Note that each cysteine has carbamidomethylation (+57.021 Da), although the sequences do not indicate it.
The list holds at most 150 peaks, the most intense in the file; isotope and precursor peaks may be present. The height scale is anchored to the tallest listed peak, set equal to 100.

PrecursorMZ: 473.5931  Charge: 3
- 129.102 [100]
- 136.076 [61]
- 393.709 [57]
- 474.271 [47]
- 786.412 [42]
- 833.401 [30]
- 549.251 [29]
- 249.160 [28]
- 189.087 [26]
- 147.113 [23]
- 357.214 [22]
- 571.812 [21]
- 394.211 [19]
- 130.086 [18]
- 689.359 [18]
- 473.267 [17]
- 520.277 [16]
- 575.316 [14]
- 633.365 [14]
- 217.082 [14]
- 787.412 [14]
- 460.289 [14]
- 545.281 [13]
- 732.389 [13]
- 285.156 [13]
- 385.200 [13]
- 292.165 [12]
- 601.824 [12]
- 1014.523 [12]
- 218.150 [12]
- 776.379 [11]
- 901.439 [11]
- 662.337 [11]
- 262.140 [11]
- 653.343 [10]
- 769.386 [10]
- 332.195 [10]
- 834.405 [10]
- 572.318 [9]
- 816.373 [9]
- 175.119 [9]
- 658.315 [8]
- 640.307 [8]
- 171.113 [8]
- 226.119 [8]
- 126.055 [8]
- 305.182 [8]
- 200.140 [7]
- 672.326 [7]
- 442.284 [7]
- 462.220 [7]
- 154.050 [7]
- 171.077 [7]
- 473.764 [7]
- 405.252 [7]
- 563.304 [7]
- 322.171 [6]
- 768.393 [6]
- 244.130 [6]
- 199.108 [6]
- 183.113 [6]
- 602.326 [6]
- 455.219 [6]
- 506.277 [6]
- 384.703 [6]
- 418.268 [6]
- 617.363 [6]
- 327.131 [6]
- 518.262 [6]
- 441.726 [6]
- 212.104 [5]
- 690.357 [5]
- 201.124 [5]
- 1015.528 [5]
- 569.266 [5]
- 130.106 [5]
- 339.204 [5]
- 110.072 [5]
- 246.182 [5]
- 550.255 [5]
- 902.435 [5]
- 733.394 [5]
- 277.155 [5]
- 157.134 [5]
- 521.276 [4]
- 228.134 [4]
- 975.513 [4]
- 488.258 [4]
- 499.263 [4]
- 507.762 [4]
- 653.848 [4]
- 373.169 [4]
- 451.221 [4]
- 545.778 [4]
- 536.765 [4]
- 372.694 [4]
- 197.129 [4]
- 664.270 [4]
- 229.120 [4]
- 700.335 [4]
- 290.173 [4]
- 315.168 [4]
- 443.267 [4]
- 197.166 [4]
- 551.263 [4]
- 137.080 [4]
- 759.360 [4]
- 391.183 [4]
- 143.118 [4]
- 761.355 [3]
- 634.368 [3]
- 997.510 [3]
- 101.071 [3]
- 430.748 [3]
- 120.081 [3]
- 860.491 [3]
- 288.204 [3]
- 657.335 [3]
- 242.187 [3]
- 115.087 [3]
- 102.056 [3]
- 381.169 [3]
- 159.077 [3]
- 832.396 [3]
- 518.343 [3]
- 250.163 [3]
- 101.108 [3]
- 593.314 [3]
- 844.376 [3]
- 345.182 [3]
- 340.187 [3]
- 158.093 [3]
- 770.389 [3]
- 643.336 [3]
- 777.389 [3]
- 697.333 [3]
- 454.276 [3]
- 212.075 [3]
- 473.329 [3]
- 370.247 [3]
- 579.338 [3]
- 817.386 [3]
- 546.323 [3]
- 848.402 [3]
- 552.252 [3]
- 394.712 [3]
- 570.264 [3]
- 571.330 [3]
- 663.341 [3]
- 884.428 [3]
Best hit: LYKLDPNDKNAK - 99%
Modifications: none
Calculated monoisotopic mass: 1417.7565 Da
Explained intensity: 55%
Bond coverage: 11 of 11
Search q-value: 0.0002
Protein match: TPR domain protein (PBR_1107, D8E017)
Taxon: Segatella baroniae
Fragment matches: {"101.108": "immonium K", "129.102": "y1-H2O", "130.086": "y1-NH3", "130.106": "y1-H2O+i", "136.076": "immonium Y", "137.080": "immonium Y+i", "147.113": "y1", "200.140": "y2-H2O", "201.124": "y2-NH3", "212.104": "int PN", "218.150": "y2", "229.120": "int LD", "242.187": "int KL", "244.130": "int DK", "249.160": "a2", "250.163": "a2+i", "277.155": "b2", "292.165": "int YK", "315.168": "y3-NH3", "327.131": "int DPN", "332.195": "y3", "345.182": "y6²⁺", "357.214": "int KLD", "384.703": "y7-H2O²⁺", "385.200": "y7-NH3²⁺", "393.709": "y7²⁺", "394.211": "y7²⁺+i", "394.712": "y7²⁺+2i", "405.252": "b3", "443.267": "y4-NH3", "451.221": "y8²⁺", "460.289": "y4", "507.762": "y9²⁺", "520.277": "int YKLD", "521.276": "int YKLD+i", "563.304": "y10-NH3²⁺", "569.266": "int PNDKN", "570.264": "int PNDKN+i", "571.812": "y10²⁺", "572.318": "y10²⁺+i", "575.316": "y5", "633.365": "b5", "634.368": "b5+i", "640.307": "int PNDKNA", "653.343": "y11²⁺", "653.848": "y11²⁺+i", "672.326": "y6-NH3", "689.359": "y6", "690.357": "y6+i", "769.386": "y7-NH3", "770.389": "y7-NH3+i", "786.412": "y7", "787.412": "y7+i", "901.439": "y8", "902.435": "y8+i", "1014.523": "y9", "1015.528": "y9+i"}
Looks chimeric with: LGNLSAEDK, 2+, precursor 473.75. Ions: b2 171.113, y2 262.140, b3 285.156, y3 391.183, y4 462.220, y5 549.251, y6 662.337, y7 776.379, y8 833.401

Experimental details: organism=Segatella baroniae B14. Conditions of this sample: strain: B14; material: cells; medium: M2-B. The digestion used trypsin. The instrument was Q Exactive HF, and the fragmentation method was HCD.